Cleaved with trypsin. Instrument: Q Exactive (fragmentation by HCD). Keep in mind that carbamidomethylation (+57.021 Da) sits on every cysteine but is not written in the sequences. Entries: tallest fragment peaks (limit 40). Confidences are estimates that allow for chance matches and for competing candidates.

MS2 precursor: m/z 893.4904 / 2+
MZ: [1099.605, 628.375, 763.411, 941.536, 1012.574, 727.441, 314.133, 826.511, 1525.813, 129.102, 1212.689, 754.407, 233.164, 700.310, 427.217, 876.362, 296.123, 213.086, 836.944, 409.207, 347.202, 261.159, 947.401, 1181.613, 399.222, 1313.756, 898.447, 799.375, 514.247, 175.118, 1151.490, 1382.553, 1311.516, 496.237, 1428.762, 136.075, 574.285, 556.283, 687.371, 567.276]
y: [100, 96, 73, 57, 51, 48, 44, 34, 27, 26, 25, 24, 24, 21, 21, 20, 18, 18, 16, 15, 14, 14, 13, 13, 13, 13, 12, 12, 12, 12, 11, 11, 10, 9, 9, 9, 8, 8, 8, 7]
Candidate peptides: {"IFPDTLSADVVPALTAR": "99%"}
PTMs: none
Elemental formula: C81H132N20O25
Calculated mass: 1784.9672 Da
Intensity explained: 77%
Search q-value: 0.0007
Peptide ends: one end was not made by the enzyme
Stretches of unproven order: D4-T5, P12-L14, T15-A16
Identified fragments: y11 1099.605; y6 628.375; y15(2+) 763.411; y9 941.536; y10 1012.574; y7 727.441; internal PDT 314.133; y8 826.511; y15 1525.813; y12 1212.689; y15-H2O(2+) 754.407; a2 233.164; internal PDTL 427.217; internal PDT-H2O 296.123; internal PD 213.086; y16(2+) 836.944; y3 347.202; b2 261.159; internal PDTLS 514.247; y1 175.118; y14 1428.762; b5 574.285; b6 687.371